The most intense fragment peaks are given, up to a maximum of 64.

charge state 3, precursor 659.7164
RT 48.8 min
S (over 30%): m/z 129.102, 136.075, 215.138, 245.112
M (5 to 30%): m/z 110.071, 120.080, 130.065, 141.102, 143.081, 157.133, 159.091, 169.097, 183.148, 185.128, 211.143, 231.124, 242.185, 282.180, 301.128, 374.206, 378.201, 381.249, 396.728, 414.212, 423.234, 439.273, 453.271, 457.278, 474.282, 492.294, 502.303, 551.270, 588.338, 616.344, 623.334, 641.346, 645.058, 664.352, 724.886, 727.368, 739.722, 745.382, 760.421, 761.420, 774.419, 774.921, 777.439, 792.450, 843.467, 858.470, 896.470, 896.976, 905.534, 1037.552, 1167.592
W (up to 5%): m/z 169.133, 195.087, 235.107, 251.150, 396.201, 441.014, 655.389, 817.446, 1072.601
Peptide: LKHYLHIIENKPLYPV
Posterior probability: 90%
Modifications: none
Chemical formula: C96H149N23O22
Precursor mass error: +1.3 ppm
Explained intensity: 31%
Bond coverage: 7 of 15
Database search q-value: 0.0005
From protein: Phenylalanine--tRNA ligase beta subunit (FARSB, Q9NSD9)
Protein positions: 207-222
Species: Homo sapiens
Order taken from the database: L1-K2, H3-L5, I8-K11, P12-L13, P15-V16
Fragment annotation: 215.138 y2, 136.075 imm. Y, 110.071 imm. H, 792.450 b6, 396.728 b6 2+, 374.206 int PLY, 453.271 b7 2+, 905.534 b7, 378.201 y3, 242.185 b2, 414.212 int HYL, 551.270 int HYLH, 502.303 int KPLY, 588.338 y5, 655.389 b5, 1072.601 y9

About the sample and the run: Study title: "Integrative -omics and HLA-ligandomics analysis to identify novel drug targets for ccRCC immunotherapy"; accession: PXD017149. Species: Homo sapiens. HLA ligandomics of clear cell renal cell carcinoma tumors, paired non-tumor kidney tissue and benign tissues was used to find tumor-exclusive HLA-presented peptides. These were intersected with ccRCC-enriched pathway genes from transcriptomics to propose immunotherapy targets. Take into account that no protease digestion was applied to these peptides. Data were collected with HCD fragmentation on LTQ Orbitrap.